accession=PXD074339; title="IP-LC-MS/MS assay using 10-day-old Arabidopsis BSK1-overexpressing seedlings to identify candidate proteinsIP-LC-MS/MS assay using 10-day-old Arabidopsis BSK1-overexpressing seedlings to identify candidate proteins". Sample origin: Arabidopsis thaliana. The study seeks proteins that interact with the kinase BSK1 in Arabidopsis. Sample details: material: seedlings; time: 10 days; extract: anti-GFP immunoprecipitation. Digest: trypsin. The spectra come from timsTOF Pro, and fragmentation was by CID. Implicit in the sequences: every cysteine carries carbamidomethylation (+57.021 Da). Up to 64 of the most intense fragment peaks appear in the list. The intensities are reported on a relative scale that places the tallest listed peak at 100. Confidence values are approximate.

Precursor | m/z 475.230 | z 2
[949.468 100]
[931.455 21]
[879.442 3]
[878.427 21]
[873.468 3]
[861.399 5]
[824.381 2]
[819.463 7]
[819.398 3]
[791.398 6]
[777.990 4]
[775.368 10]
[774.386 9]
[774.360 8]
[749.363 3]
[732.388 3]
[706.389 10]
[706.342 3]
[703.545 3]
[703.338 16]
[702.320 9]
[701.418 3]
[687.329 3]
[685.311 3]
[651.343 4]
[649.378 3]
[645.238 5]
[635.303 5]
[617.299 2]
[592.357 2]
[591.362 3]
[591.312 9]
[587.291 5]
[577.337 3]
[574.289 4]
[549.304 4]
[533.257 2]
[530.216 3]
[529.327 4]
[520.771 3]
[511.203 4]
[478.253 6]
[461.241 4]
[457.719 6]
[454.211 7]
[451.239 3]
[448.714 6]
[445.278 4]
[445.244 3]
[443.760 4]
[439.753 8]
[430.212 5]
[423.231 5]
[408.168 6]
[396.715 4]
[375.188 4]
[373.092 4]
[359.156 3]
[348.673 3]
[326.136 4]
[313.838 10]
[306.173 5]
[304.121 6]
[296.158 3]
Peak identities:
* 296.158 = y4^2+
* 359.156 = b4
* 445.244 = y3-NH3
* 574.289 = y4-NH3
* 591.312 = y4
* 703.338 = y5-NH3
* 774.360 = y6-NH3
* 791.398 = y6
* 861.399 = y7-NH3
* 878.427 = y7
* 949.468 = prec
Candidates:
- ASAEEMRR, probability 0.90
Modified residues: none; Calculated mass: 948.4447 Da; Bond coverage: 3 of 7; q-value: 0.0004; Neutral mass: 948.445 Da